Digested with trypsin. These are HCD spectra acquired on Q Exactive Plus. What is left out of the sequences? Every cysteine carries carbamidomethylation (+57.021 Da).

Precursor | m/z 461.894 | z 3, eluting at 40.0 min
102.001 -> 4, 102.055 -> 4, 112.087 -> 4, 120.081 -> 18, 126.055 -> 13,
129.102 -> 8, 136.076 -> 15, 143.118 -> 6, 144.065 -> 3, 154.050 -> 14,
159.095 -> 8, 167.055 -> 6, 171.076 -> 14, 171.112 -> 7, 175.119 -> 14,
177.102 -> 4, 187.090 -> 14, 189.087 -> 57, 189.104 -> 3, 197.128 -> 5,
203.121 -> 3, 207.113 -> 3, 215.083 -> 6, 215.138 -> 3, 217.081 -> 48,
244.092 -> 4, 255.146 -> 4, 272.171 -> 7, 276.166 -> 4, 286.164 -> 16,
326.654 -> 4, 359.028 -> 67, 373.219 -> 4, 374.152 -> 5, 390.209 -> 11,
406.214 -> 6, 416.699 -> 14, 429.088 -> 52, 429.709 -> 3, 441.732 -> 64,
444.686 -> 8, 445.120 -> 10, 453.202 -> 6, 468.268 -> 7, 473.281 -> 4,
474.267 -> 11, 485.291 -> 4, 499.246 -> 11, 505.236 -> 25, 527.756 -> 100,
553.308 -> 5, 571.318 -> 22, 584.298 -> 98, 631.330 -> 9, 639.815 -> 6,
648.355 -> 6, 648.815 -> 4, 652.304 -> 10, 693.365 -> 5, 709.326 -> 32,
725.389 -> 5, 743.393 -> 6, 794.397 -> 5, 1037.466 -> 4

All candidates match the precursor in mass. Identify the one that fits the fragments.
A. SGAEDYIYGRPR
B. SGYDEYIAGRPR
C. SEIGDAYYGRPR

Select C (SEIGDAYYGRPR). b and y ions matched to peaks: 5 for A, 4 for B and 11 for C.

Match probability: 99%
Fragment matches:
527.756	y9²⁺
584.298	y10²⁺
441.732	y7²⁺
189.087	a2
217.081	b2
136.076	imm Y
175.119	y1
499.246	y8²⁺
631.330	y5-NH3
272.171	y2
171.112	int IG
468.268	y4-NH3
406.214	y6²⁺
648.355	y5
639.815	y11-H2O²⁺
143.118	int IG-CO
794.397	y6-NH3
102.055	imm E
112.087	imm R-NH3
255.146	y2-NH3
1037.466	y9-NH3
244.092	int GDA
485.291	y4
648.815	y11²⁺